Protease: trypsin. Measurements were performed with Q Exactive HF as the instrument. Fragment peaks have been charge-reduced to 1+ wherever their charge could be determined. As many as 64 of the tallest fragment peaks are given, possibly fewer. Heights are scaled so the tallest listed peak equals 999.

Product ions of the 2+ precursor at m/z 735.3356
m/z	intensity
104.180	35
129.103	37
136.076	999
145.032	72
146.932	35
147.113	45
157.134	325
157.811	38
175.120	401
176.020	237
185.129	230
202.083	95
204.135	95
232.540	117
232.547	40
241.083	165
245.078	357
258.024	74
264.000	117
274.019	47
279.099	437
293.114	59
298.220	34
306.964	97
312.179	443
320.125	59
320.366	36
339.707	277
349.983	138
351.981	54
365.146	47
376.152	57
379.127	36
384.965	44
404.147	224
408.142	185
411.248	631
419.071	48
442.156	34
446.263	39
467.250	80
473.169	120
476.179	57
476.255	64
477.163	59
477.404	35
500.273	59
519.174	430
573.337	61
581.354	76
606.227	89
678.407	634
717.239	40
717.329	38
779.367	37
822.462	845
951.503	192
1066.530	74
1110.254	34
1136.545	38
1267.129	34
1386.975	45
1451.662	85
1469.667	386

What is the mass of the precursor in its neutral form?
Neutral mass = 2 × (m/z − 1.00728) = 1468.657 Da.

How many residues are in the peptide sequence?
It has 13 residues.

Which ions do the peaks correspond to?
175.120 -> y1, 312.179 -> y2, 411.248 -> y3, 822.462 -> y8, 951.503 -> y9, 476.255 -> y9++, 1066.530 -> y10, 241.083 -> b2, 404.147 -> b3, 519.174 -> b4, 467.250 -> y9-H2O++, 376.152 -> a3, 1469.667 -> precursor, 245.078 -> internal DE, 279.099 -> internal YD, 293.114 -> internal EY, 408.142 -> internal EYD, 136.076 -> Y immonium

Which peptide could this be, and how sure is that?
1. (pyro)-QEYDEGGPSIVHR: 0.99